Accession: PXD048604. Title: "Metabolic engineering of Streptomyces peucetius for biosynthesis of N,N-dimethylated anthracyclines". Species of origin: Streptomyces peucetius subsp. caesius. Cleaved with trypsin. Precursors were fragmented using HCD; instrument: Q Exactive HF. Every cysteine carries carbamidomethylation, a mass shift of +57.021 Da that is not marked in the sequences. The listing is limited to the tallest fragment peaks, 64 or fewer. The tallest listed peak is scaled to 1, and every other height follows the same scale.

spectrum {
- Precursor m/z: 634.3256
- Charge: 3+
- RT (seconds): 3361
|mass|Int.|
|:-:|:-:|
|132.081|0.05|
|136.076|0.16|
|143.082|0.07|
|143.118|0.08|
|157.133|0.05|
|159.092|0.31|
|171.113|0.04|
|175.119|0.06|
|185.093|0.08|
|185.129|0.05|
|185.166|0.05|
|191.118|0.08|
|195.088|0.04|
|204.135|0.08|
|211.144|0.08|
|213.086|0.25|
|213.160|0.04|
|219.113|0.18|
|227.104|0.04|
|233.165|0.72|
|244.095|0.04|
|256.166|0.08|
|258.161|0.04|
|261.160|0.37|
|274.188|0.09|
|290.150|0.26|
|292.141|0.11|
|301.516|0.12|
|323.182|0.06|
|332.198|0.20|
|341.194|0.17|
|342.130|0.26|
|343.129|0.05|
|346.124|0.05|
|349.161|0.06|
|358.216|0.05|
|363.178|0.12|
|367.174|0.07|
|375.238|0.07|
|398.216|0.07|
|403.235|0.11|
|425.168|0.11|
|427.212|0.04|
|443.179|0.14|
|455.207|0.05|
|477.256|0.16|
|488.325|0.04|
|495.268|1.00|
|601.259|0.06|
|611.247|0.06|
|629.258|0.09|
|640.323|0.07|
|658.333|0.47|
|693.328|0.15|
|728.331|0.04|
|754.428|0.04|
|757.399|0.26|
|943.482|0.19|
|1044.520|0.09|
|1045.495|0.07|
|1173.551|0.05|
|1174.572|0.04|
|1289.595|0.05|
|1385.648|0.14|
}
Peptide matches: {"LFAALPDETWVYPGHGK": 0.99}
PTMs: none | Theoretical neutral mass: 1899.9519 Da | Precursor error: +1.6 ppm | Matched intensity: 79% | Measured neutral mass: 1899.955 Da | Residues the ladder does not order: L1-F2, P6-E8, G16-K17
Peak annotations:
495.268 y5
233.165 a2
658.333 y6
261.160 b2
159.092 immonium W
757.399 y7
342.130 int(PDE)
290.150 int(FAA)
213.086 int(PD)
332.198 b3
943.482 y8
219.113 int(FA)
341.194 y3
136.076 immonium Y
693.328 y12^2
1385.648 y12
443.179 int(PDET)
403.235 b4
292.141 int(PGH)
1044.520 y9
629.258 int(PDETW)
211.144 int(LP)
185.093 int(PD-28)
256.166 int(AAL)
204.135 y2
191.118 int(FA-28)
375.238 a4
143.082 int(AA)
398.216 y4
349.161 int(PGHG)
323.182 y3-18
455.207 int(YPGH)
185.129 int(AL)
346.124 int(DET)
157.133 int(AL-28)
728.331 int(PDETWV)
195.088 int(GH)